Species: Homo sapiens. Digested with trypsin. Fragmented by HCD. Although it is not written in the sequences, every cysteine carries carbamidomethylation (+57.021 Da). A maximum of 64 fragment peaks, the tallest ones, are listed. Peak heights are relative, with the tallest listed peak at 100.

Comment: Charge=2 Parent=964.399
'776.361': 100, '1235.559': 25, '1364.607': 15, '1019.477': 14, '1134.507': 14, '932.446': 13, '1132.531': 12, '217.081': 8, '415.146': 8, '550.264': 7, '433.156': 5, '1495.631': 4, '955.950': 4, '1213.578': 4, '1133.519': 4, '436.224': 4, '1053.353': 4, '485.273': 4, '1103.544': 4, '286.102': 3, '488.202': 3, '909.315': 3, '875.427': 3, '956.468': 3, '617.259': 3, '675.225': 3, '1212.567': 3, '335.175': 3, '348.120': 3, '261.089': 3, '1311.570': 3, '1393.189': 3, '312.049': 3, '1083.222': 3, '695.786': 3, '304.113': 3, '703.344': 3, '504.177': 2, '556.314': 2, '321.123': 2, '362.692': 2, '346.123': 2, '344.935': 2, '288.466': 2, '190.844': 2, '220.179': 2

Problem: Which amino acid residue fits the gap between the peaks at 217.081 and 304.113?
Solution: The observed gap, 87.032, agrees with the residue mass of serine (S), 87.032.

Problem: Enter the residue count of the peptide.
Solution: A total of 18 residues.

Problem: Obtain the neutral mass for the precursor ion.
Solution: Take the m/z, subtract 1.00728, multiply what remains by 2, and you get 1926.783 Da.

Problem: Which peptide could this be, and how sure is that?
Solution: SESEMETDSGVPQ[Deamidated]NTGMK
Est. probability: 90%
Other possibilities: SESEMETDSGVPQN[Deamidated]TGMK (prob. 5%)
The doubt is over which residue is modified.

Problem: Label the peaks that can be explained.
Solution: 776.361 (y7), 1235.559 (y12), 1364.607 (y13), 1019.477 (y10), 1134.507 (y11), 932.446 (y9), 217.081 (b2), 415.146 (b4-18), 550.264 (y5), 433.156 (b4), 1495.631 (y14), 436.224 (y4), 1053.353 (b10), 286.102 (b3-18), 909.315 (b8), 875.427 (y8), 675.225 (b6-18), 335.175 (y3), 348.120 (int SEM), 261.089 (int EM), 304.113 (b3), 346.123 (int ESE)

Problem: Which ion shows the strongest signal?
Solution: You are looking at y7 at m/z 776.361, which corresponds to the last 7 residues (PQNTGMK), charge 1+.

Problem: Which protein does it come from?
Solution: La-related protein 7 (LARP7, Q4G0J3), residues 411 to 428.

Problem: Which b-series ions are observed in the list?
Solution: b2, b3, b4, b8 and b10.